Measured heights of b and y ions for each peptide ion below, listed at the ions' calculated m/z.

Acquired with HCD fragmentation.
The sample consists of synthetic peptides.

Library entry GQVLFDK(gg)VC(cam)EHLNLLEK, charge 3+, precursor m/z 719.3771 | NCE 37
147.113 12 y(1)
186.087 100 b(2)
276.155 13 y(2)
285.156 27 b(3)
389.239 11 y(3)
398.240 2 b(4)
433.758 1 y(7)++
502.324 6 y(4)
578.295 2 y(9)++
616.366 11 y(5)
627.829 2 y(10)++
729.451 8 y(6)
748.898 5 y(11)++
806.412 5 y(12)++
866.509 8 y(7)
879.946 6 y(13)++
936.488 3 y(14)++
995.552 5 y(8)
1155.583 19 y(9)
1254.651 10 y(10)
1611.816 2 y(12)

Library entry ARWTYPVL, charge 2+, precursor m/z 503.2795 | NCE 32
132.102 20 y(1)
228.146 2 b(2)
231.170 2 y(2)
328.223 9 y(3)
339.672 3 b(5)++
388.198 7 b(6)++
515.273 18 b(4)
678.336 100 b(5)
775.389 2 b(6)
874.457 20 b(7)

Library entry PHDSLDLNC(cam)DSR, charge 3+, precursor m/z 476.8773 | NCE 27
175.119 5 y(1)
235.119 14 b(2)
262.151 44 y(2)
269.108 11 y(4)++
326.129 8 y(5)++
333.148 19 b(6)++
350.146 8 b(3)
377.178 24 y(3)
382.671 5 y(6)++
389.690 4 b(7)++
437.178 25 b(4)
446.712 3 b(8)++
537.209 61 y(4)
550.262 14 b(5)
651.252 59 y(5)
665.289 100 b(6)
666.286 22 y(11)++
764.336 7 y(6)
778.373 20 b(7)
879.362 3 y(7)
892.416 6 b(8)

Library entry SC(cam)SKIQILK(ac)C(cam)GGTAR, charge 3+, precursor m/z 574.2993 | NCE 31
175.119 5 y(1)
248.070 8 b(2)
311.142 9 y(6)++
352.673 10 b(6)++
396.195 10 y(7)++
404.225 4 y(4)
409.215 3 b(7)++
452.737 8 y(8)++
461.247 46 y(5)
463.197 2 b(4)
576.281 8 b(5)
621.277 100 y(6)
693.898 3 y(12)++
704.340 28 b(6)
737.414 19 y(13)++
791.383 72 y(7)
817.424 33 b(7)
904.467 31 y(8)
930.508 21 b(8)
1017.551 3 y(9)
1145.609 3 y(10)

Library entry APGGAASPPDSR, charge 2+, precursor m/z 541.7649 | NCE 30
169.097 9 b(2)
226.119 7 b(3)
262.151 14 y(2)
283.140 57 b(4)
329.661 5 y(6)++
354.177 23 b(5)
425.214 18 b(6)
506.246 54 y(11)++
512.246 6 b(7)
571.283 19 y(5)
658.315 100 y(6)
729.353 26 y(7)
800.390 9 y(8)
821.379 5 b(10)
857.411 7 y(9)
914.433 31 y(10)

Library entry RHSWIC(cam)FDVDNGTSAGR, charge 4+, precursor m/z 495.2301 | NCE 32
175.119 13 y(1)
191.103 1 b(3)++
195.608 2 y(4)++
232.140 22 y(2)
246.132 5 y(5)++
284.143 31 b(4)++
294.167 15 b(2)
303.178 33 y(3)
340.685 7 b(5)++
381.199 22 b(3)
390.210 100 y(4)
420.700 36 b(6)++
491.257 23 y(5)
494.235 7 b(7)++
548.279 33 y(6)
551.748 60 b(8)++
567.279 71 b(4)
601.282 6 b(9)++
658.796 9 b(10)++
662.322 14 y(7)
680.363 65 b(5)
744.328 5 b(12)++
777.349 7 y(8)
840.393 16 b(6)
987.462 5 b(7)
1102.489 15 b(8)

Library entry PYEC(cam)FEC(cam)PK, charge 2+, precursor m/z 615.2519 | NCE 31
147.113 11 y(1)
244.166 33 y(2)
261.123 42 b(2)
390.166 18 b(3)
404.196 30 y(3)
420.673 1 y(6)++
533.239 15 y(4)
550.197 8 b(4)
566.726 3 y(8)++
680.307 22 y(5)
697.265 3 b(5)
826.308 6 b(6)
840.338 51 y(6)
969.380 100 y(7)
986.338 1 b(7)
1132.444 76 y(8)

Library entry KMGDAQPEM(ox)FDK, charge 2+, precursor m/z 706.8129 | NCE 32
147.113 30 y(1)
260.143 21 b(2)
262.140 32 y(2)
317.164 6 b(3)
409.208 21 y(3)
429.195 3 b(8)++
432.191 32 b(4)
502.712 3 b(9)++
503.228 10 b(5)
556.244 17 y(4)
631.287 59 b(6)
685.286 5 y(5)
728.340 2 b(7)
782.339 100 y(6)
857.382 16 b(8)
910.398 6 y(7)
981.435 24 y(8)
1004.418 6 b(9)
1096.462 5 y(9)
1151.486 3 b(10)
1153.483 46 y(10)
1266.513 13 b(11)
1284.524 30 y(11)

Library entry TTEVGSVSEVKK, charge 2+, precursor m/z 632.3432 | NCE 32
147.113 6 y(1)
203.103 32 b(2)
275.208 13 y(2)
332.145 29 b(3)
374.276 9 y(3)
417.240 4 y(8)++
431.214 5 b(4)
466.774 6 y(9)++
503.319 2 y(4)
531.295 11 y(10)++
581.819 10 y(11)++
590.351 17 y(5)
689.419 10 y(6)
776.451 16 y(7)
833.473 100 y(8)
932.541 53 y(9)
1061.584 45 y(10)
1162.631 2 y(11)

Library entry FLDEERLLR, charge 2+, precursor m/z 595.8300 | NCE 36
175.119 76 y(1)
261.160 17 b(2)
279.198 29 y(4)++
288.203 9 y(2)
343.719 46 y(5)++
376.187 10 b(3)
401.287 14 y(3)
408.240 100 y(6)++
465.754 15 y(7)++
522.296 17 y(8)++
557.388 5 y(4)
790.373 15 b(6)
815.473 3 y(6)
903.457 14 b(7)
930.500 11 y(7)
1016.541 20 b(8)

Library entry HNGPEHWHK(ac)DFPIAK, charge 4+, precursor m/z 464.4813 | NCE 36
147.113 59 y(1)
214.647 21 y(4)++
218.150 71 y(2)
252.109 51 b(2)
309.131 30 b(3)
331.234 20 y(3)
336.646 12 b(6)++
389.181 6 b(9)+++
427.523 100 b(10)+++
428.287 45 y(4)
476.546 4 b(11)+++
498.215 16 b(8)++
535.226 34 b(5)
570.271 4 b(14)+++
575.355 18 y(5)
583.268 13 b(9)++
640.781 80 b(10)++
672.285 16 b(6)
714.316 25 b(11)++
858.364 25 b(7)